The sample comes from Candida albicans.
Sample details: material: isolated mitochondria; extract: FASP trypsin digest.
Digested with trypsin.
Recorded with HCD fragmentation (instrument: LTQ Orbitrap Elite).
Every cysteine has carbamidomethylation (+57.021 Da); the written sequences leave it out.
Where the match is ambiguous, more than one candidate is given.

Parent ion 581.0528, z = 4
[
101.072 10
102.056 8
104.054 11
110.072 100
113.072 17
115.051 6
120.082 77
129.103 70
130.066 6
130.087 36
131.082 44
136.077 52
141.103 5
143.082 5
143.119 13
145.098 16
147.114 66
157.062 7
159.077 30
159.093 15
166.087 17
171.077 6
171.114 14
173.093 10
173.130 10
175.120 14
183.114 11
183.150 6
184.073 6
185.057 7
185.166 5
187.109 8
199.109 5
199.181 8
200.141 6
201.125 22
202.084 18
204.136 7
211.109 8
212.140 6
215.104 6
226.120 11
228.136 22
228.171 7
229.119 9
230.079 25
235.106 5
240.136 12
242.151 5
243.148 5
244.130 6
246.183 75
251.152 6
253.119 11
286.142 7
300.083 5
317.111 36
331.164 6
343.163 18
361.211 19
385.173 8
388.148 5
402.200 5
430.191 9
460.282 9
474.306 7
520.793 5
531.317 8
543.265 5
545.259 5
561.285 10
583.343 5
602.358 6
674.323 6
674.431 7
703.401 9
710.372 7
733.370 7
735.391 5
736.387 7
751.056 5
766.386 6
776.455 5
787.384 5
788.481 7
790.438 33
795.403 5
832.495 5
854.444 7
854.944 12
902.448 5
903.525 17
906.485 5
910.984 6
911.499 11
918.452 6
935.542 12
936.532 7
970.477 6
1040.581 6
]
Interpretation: ASNDLINKDFYHLSTAAVDVK
Certainty: 99%
Precursor error: +5.2 ppm
Backbone bonds with an ion: 15 of 20
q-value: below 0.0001
Taxon: Candida albicans
Observed mass: 2320.182 Da
What each peak is: 110.072 H immonium; 120.082 F immonium; 129.103 y1-H2O; 130.087 y1-NH3; 131.082 a2; 136.077 Y immonium; 143.082 internal AA; 143.119 internal AV-CO; 145.098 internal TA-CO; 147.114 y1; 159.077 b2; 171.114 internal AV; 173.093 internal TA; 173.130 internal LS-CO; 183.114 internal LS-H2O; 184.073 internal SN-H2O; 187.109 internal VD-CO; 200.141 internal IN-CO; 201.125 internal LS; 202.084 internal SN; 215.104 internal VD; 228.136 internal IN; 228.171 y2-H2O; 229.119 internal DL; 230.079 internal ND; 242.151 internal AAV; 243.148 internal NK; 244.130 internal KD; 246.183 y2; 251.152 internal HL; 286.142 internal AVD; 317.111 internal SND; 331.164 internal STAA; 343.163 internal NDL; 361.211 y3; 388.148 b4; 460.282 y4; 520.793 y10^2; 531.317 y5; 561.285 internal FYHL; 602.358 y6; 703.401 y7; 733.370 y13^2; 766.386 b13^2; 790.438 y8; 854.444 y15^2; 854.944 y15^2 M+1; 903.525 y9; 910.984 y16^2; 1040.581 y10